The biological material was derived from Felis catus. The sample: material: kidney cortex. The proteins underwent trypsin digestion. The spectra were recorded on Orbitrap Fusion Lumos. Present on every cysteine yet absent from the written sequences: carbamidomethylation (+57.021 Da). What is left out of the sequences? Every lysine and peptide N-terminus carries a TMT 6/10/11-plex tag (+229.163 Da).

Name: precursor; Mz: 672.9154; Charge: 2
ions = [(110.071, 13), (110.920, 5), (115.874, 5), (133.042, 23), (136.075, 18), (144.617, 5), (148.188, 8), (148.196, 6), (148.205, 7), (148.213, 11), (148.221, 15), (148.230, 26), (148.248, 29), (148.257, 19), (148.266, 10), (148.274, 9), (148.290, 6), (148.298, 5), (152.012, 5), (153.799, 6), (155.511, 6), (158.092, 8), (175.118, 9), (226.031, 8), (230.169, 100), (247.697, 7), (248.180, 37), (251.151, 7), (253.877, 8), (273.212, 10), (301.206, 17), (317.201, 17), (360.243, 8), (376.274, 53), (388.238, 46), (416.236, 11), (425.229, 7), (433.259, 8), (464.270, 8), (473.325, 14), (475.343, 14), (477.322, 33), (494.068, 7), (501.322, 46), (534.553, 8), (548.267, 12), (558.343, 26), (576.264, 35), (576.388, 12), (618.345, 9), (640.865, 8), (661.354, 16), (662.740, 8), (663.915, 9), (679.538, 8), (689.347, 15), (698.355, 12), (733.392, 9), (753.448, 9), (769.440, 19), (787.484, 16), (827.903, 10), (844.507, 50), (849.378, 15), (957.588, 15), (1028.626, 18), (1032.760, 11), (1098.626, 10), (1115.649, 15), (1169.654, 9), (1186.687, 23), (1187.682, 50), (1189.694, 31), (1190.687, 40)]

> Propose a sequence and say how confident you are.
SALGPNVTK 0.99

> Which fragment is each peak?
230.169: intact tag | 317.201: b1 | 360.243: a2 | 376.274: y1 | 388.238: b2 | 473.325: a3 | 477.322: y2 | 501.322: b3 | 558.343: b4 | 576.388: y3 | 663.915: parent-18(2+) | 769.440: b6 | 787.484: y5 | 844.507: y6 | 957.588: y7 | 1028.626: y8

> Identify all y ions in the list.
y1, y2, y3, y5, y6, y7 and y8.

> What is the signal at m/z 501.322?
At m/z 501.322: b3, corresponding to the first 3 residues (SAL), charge 1+.

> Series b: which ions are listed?
b1, b2, b3, b4 and b6.